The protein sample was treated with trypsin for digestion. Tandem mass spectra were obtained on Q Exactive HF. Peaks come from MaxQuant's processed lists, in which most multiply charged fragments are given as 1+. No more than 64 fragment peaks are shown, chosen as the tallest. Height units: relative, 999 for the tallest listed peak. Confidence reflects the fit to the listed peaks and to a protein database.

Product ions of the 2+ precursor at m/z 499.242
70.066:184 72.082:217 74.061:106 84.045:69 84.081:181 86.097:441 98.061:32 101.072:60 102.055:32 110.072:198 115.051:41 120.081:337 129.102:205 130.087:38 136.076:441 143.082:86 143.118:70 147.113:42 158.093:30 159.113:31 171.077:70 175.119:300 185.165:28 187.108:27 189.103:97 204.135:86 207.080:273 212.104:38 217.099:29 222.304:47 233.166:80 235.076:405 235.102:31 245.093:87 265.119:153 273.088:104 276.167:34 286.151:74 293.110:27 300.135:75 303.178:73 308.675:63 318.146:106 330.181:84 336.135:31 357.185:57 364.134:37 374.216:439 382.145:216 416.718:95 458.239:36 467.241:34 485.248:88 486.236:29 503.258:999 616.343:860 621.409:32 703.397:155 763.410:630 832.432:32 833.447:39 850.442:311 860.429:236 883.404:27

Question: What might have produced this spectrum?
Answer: {"M(ox)SFIEAQR": 0.99}

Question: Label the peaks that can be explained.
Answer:
ion	m/z
imm(E-H2O)	84.045
imm(L/I)	86.097
imm(Q)	101.072
imm(E)	102.055
imm(F)	120.081
y1-NH3	158.093
b2-CH4SO	171.077
y1	175.119
a2	207.080
b2	235.076
y2-NH3	286.151
y2	303.178
y5++	308.675
b3-CH4SO	318.146
y3-NH3	357.185
b3-H2O	364.134
y3	374.216
b3	382.145
y7-H2O++	416.718
p-CH4SO++	467.241
y4-H2O	485.248
y4-NH3	486.236
y4	503.258
y5	616.343
y6	763.410
y7-H2O	832.432
y7	850.442

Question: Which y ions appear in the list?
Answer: y1, y2, y3, y4, y5, y6 and y7.